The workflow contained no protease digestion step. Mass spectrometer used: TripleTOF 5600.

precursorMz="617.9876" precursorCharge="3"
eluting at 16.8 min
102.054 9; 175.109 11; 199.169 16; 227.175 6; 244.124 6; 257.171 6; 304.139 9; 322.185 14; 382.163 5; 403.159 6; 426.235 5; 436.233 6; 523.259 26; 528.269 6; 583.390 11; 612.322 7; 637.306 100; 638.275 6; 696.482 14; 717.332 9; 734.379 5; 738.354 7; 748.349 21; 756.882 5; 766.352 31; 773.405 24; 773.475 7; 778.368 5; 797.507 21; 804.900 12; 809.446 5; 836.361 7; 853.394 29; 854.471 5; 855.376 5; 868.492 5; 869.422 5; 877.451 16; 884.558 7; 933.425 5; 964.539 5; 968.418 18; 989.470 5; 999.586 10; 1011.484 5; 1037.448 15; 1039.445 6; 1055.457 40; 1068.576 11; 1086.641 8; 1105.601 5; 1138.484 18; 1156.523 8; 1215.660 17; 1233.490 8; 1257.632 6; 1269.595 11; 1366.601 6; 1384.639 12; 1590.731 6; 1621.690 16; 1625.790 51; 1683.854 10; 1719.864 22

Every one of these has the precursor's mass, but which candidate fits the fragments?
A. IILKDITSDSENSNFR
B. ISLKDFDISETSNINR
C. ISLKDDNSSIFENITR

A, sequence IILKDITSDSENSNFR.

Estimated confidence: almost certain, 99%
Peak labels: 322.185 y2 | 436.233 y3 | 523.259 y4 | 637.306 y5 | 766.352 y6 | 853.394 y7 | 968.418 y8 | 1055.457 y9 | 1156.523 y10 | 1269.595 y11 | 1384.639 y12 | 1625.790 y14 | 227.175 b2 | 583.390 b5 | 696.482 b6 | 797.507 b7 | 884.558 b8 | 999.586 b9 | 1086.641 b10 | 1215.660 b11 | 748.349 y6-H2O | 836.361 y7-NH3 | 1037.448 y9-H2O | 1138.484 y10-H2O | 1366.601 y12-H2O | 804.900 y14-NH3 2+ | 1068.576 b10-H2O | 756.882 b14-H2O 2+ | 612.322 precursor-NH3 3+ | 102.054 Imm-E